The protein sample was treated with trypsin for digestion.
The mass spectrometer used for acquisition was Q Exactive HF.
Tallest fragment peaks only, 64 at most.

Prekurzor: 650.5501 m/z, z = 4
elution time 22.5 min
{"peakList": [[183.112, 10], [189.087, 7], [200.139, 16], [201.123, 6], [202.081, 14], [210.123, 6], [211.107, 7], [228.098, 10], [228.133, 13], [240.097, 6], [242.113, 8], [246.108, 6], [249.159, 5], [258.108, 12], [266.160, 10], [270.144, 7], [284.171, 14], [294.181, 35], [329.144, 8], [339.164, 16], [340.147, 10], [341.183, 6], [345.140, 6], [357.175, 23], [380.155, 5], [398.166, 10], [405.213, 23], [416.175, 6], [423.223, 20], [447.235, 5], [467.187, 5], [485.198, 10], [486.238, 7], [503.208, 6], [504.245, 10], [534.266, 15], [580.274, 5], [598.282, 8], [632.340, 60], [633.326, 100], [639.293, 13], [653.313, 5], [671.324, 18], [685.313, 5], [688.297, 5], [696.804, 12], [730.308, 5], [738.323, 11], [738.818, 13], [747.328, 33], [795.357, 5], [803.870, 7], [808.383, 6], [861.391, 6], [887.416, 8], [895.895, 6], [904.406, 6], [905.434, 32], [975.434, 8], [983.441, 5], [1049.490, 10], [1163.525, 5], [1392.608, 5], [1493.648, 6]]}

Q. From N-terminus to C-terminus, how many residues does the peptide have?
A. A total of 25 residues.

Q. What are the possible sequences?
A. SSTSASISASNITDNNGSPHHSYHK [0.99]

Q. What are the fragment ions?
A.
284.171	y2
447.235	y3
534.266	y4
671.324	y5
808.383	y6
905.434	y7
1049.490	y9
1163.525	y10
639.293	y11++
1392.608	y12
696.804	y12++
1493.648	y13
747.328	y13++
803.870	y14++
904.406	y16++
983.441	y18++
266.160	y2-H2O
653.313	y5-H2O
688.297	y12-NH3++
738.323	y13-H2O++
738.818	y13-NH3++
795.357	y14-NH3++
895.895	y16-NH3++
258.108	b3-H2O
345.140	b4-H2O
416.175	b5-H2O
503.208	b6-H2O
861.391	b10-H2O
975.434	b11-H2O
228.098	SAS-H2O internal
242.113	GSP internal
246.108	SAS internal